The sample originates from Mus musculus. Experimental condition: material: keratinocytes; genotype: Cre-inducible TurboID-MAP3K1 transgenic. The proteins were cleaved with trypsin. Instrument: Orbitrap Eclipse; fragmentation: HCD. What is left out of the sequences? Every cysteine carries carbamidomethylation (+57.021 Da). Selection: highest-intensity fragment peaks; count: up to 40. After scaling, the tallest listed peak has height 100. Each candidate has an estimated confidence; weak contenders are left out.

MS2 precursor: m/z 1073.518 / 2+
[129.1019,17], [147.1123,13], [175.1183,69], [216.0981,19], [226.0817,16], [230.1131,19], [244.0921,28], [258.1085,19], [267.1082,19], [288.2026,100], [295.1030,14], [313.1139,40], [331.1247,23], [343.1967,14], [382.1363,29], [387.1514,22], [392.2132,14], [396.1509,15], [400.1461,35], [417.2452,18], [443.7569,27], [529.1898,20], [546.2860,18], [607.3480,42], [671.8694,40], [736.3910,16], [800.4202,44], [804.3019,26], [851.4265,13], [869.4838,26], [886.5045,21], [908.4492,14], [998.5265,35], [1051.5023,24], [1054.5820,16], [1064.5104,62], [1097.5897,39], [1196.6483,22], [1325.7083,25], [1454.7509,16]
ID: (+27.99)-NTSSEQEEVVEALREEIR, probability 0.90
Elemental formula: C87H144N26O37; Bond coverage: 11 of 17; Protein: Mitogen-activated protein kinase kinase kinase 1 (Map3k1, P53349); Position in protein: 1260-1277; Protein's organism: Mus musculus; Precursor neutral mass: 2145.021 Da; Order not shown by the fragments: N1-T2, S4-E5, V9-E11, A12-R14
Fragment assignments:
[129.1019,17] n/a, [147.1123,13] n/a, [175.1183,69] y_1, [216.0981,19] a_2, [226.0817,16] b_2-H2O, [230.1131,19] int EQ-CO, [244.0921,28] b_2, [258.1085,19] int EQ, [267.1082,19] n/a, [288.2026,100] y_2, [295.1030,14] n/a, [313.1139,40] b_3-H2O, [331.1247,23] b_3, [343.1967,14] n/a, [382.1363,29] n/a, [387.1514,22] int EQE, [392.2132,14] n/a, [396.1509,15] n/a, [400.1461,35] b_4-H2O, [417.2452,18] y_3, [443.7569,27] n/a, [529.1898,20] b_5-H2O, [546.2860,18] y_4, [607.3480,42] y_10 2+, [671.8694,40] y_11 2+, [736.3910,16] y_12 2+, [800.4202,44] y_13 2+, [804.3019,26] b_7, [851.4265,13] n/a, [869.4838,26] y_7-NH3, [886.5045,21] y_7, [908.4492,14] y_15 2+, [998.5265,35] y_8-NH3, [1051.5023,24] n/a, [1054.5820,16] n/a, [1064.5104,62] precursor-H2O 2+, [1097.5897,39] y_9-NH3, [1196.6483,22] n/a, [1325.7083,25] y_11-NH3, [1454.7509,16] y_12-NH3